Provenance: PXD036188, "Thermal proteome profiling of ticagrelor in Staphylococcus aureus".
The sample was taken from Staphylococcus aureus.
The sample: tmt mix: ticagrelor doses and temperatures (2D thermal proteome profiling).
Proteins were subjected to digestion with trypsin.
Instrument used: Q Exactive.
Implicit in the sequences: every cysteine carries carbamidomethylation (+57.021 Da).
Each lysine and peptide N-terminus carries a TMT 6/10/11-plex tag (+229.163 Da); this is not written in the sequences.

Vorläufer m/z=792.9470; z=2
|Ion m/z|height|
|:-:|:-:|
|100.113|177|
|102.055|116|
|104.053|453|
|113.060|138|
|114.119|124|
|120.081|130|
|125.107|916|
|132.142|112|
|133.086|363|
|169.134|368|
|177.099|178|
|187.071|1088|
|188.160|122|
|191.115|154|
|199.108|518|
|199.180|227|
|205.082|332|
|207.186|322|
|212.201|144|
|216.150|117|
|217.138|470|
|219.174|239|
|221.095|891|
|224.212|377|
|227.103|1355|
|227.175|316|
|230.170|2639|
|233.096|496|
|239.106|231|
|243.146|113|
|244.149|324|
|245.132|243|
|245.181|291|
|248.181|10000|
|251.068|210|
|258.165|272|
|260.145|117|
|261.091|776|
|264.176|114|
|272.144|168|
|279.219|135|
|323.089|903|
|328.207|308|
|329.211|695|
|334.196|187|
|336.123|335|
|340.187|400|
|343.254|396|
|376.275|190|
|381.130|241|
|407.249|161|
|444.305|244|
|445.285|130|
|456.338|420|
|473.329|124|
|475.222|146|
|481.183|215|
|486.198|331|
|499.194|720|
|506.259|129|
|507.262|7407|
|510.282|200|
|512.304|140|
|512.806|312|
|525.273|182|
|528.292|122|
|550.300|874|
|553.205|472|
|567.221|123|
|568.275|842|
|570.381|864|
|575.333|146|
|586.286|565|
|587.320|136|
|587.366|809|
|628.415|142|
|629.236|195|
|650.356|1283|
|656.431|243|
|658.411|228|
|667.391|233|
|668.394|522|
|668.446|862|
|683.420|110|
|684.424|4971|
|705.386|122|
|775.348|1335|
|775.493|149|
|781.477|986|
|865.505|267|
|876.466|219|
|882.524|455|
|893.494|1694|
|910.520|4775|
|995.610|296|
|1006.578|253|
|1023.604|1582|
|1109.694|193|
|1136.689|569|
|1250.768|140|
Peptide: LLNNPELLLMEG
Certainty: confident
Runners-up: none
Modifications: only the fixed ones; Monoisotopic mass: 1583.8796 Da; Mass error: -0.1 ppm; Matched intensity: 34%; Stretches of unproven order: E11-G12
Fragment matches:
Imm-E: 102.055
Imm-M: 104.053
y2-H2O: 187.071
y2: 205.082
tag ion: 230.170
y3: 336.123
int PEL: 340.187
b1: 343.254
b2: 456.338
b3: 570.381
a4: 656.431
b4-NH3: 667.391
b4: 684.424
b5: 781.477
a6: 882.524
b6-NH3: 893.494
b6: 910.520
a7: 995.610
b7-NH3: 1006.578
b7: 1023.604
b8: 1136.689